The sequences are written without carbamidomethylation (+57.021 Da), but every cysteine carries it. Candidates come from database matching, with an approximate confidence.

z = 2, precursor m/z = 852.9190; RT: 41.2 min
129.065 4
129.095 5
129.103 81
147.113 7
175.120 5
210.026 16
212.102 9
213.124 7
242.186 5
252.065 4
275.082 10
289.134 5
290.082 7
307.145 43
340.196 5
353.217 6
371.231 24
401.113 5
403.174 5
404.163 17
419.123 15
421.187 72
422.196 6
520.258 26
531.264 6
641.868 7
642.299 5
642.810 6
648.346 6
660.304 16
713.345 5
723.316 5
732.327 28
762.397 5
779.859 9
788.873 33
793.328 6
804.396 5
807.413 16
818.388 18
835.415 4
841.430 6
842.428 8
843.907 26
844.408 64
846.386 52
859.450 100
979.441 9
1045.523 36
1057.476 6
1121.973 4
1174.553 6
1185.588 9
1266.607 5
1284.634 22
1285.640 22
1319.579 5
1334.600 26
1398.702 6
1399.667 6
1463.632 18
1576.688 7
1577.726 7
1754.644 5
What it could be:
- KLECEWPNKVNCK (very high)
Mods: only the fixed ones | Molecular formula: C73H117N21O22S2 | Calculated monoisotopic mass: 1703.8123 Da | Precursor error: +6.5 ppm | Bonds covered: 12 of 12 | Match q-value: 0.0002
Fragment matches:
129.103	y1-H2O
147.113	y1
212.102	internal PN
242.186	b2
275.082	internal NC
289.134	y2-H2O
290.082	internal EC
307.145	y2
353.217	b3-H2O
371.231	b3
401.113	internal ECE-H2O
403.174	y3-H2O
404.163	y3-NH3
419.123	internal ECE
421.187	y3
520.258	y4
531.264	b4
642.299	b5-H2O
648.346	y5
660.304	b5
713.345	internal PNKVNC
723.316	y11-H2O++
732.327	y11++
762.397	y6
779.859	b12++
788.873	y12++
818.388	a6
842.428	y7-NH3
843.907	precursor-H2O++
844.408	precursor-NH3++
846.386	b6
859.450	y7
1045.523	y8
1057.476	b8
1174.553	y9
1185.588	b9
1266.607	b10-H2O
1284.634	b10
1285.640	b10 isotope
1334.600	y10
1398.702	b11
1463.632	y11

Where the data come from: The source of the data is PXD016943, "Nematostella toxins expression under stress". Source organism: Nematostella vectensis. Conditions of this sample: material: whole polyps (3 females pooled); strain: North Carolina population; treatment: control (20 °C, normal conditions). Digestion was done with trypsin. The measurements used Q Exactive as the mass spectrometer and HCD for fragmentation.